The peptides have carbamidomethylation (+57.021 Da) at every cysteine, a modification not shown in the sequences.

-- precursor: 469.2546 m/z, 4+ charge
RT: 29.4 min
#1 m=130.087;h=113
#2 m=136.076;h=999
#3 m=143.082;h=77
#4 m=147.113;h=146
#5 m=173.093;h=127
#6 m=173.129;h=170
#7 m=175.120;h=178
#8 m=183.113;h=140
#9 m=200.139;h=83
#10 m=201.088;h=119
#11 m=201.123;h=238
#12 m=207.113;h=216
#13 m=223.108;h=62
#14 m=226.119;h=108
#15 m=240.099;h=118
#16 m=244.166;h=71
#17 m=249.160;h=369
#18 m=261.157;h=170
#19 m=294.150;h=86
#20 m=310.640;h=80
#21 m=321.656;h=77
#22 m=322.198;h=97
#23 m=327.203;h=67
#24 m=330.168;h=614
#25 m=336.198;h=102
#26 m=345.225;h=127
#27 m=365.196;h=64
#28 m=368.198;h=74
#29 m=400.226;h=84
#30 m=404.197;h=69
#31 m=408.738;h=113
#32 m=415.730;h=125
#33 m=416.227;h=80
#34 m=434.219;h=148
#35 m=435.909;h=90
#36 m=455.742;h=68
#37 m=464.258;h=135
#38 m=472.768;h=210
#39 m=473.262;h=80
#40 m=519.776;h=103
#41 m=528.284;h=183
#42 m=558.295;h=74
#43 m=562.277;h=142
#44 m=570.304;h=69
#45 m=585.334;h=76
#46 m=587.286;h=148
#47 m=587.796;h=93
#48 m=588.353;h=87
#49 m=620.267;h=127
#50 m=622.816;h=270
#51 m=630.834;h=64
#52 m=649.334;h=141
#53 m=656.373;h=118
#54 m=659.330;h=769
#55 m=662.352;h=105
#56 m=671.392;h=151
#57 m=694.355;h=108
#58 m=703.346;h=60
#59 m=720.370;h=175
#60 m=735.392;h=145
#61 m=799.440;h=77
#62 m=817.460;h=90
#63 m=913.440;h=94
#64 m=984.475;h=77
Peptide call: RKDSAIQQQVANLQM[Oxidation]K (prob. 99%)
Cleavages seen: 10 of 15 | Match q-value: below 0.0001 | Observed mass: 1872.989 Da
Explained peaks: b_9(2+) at 528.28, y_6 at 720.37, b_6 at 671.39, y_1 at 147.11, y_5 at 649.33, b_8(2+) at 464.26, y_6-64 at 656.37, y_1-17 at 130.09, b_9-17(2+) at 519.78, b_6(2+) at 336.20, y_2 at 294.15, b_3 at 400.23, b_7 at 799.44, y_5-64 at 585.33, b_5 at 558.30, y_3-18 at 404.20, b_8-17(2+) at 455.74, y_6-17 at 703.35

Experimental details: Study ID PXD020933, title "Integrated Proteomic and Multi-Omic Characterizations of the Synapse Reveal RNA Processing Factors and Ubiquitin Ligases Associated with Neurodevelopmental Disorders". The study's record names Homo sapiens and Mus musculus. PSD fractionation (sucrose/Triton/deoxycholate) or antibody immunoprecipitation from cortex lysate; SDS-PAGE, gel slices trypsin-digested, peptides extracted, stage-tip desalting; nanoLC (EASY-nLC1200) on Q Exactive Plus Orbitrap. The sample: strain: hiPSC-derived induced neurons; material: induced neurons; time: 3 weeks; extract: postsynaptic density fraction. The digesting enzyme was trypsin. Ions fragmented via HCD.